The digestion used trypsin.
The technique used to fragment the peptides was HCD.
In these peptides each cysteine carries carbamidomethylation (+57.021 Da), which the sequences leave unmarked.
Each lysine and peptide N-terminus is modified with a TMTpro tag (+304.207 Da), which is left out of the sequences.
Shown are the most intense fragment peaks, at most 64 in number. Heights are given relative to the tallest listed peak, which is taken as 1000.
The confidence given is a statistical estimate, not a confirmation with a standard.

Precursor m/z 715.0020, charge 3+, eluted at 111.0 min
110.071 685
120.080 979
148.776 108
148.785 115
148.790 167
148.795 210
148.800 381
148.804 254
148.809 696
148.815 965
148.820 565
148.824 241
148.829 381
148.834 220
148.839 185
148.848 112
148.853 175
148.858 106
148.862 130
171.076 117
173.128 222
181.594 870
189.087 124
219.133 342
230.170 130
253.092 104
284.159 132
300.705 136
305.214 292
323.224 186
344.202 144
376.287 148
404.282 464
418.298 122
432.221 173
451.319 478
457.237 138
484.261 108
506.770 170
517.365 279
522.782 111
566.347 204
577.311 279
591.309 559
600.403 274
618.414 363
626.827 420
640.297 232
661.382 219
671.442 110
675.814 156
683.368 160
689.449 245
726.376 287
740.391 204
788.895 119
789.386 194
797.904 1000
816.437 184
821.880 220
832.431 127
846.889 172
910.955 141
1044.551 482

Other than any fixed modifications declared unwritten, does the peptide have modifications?
Yes, the peptide bears phosphorylation on S3.

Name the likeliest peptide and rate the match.
1. AIS(ph)EELDHALNDMTSI: very high, 98%

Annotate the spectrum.
immonium H at 110.071, y2 at 219.133, tag ion at 305.214, b8-H3PO4^2 at 591.309, b9-H3PO4^2 at 626.827, b8^2 at 640.297, b9^2 at 675.814, b10-H3PO4^2 at 683.368, b11-H3PO4^2 at 740.391, b11^2 at 789.386, b12-H3PO4^2 at 797.904, b5-H3PO4 at 816.437, b12^2 at 846.889, b7-H3PO4 at 1044.551